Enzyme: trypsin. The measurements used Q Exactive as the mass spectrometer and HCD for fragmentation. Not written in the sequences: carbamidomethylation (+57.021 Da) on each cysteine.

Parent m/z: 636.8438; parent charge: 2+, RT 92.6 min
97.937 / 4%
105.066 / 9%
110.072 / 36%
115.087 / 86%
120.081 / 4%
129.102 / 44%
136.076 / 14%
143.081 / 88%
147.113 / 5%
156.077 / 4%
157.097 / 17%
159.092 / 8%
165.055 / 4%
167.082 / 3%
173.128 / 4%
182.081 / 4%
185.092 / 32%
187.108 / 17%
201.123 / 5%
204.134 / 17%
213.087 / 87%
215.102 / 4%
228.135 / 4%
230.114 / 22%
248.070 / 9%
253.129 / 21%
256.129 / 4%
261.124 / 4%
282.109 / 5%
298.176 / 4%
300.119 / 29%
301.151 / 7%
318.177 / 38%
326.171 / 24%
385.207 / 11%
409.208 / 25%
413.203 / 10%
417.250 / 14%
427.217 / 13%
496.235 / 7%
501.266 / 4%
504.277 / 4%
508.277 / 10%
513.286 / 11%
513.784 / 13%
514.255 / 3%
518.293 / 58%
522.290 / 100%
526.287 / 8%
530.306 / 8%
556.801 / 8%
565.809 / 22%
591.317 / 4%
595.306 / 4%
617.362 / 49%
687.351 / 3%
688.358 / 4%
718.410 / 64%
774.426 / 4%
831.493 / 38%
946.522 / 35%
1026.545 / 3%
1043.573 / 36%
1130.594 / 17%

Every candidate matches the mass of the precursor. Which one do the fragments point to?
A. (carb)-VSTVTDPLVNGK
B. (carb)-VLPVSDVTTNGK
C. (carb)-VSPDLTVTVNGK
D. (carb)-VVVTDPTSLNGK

Candidate C: (carb)-VSPDLTVTVNGK.

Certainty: 85%
Annotated peaks:
115.087  a1
129.102  y1-18
143.081  b1
147.113  y1
157.097  int. SP-28
167.082  int. SP-18
173.128  int. TV-28
185.092  int. SP
187.108  y2-17
201.123  int. TV
204.134  y2
213.087  int. PD
230.114  b2
282.109  int. SPD-18
300.119  int. SPD
301.151  y3-17
318.177  y3
326.171  int. PDL
413.203  int. SPDL
417.250  y4
427.217  int. PDLT
501.266  y5-17
513.286  y10-18^2
513.784  y10-18^2 iso1
518.293  y5
522.290  y10^2
526.287  int. PDLTV
556.801  y11-18^2
565.809  y11^2
617.362  y6
718.410  y7
831.493  y8
946.522  y9
1026.545  y10-17
1043.573  y10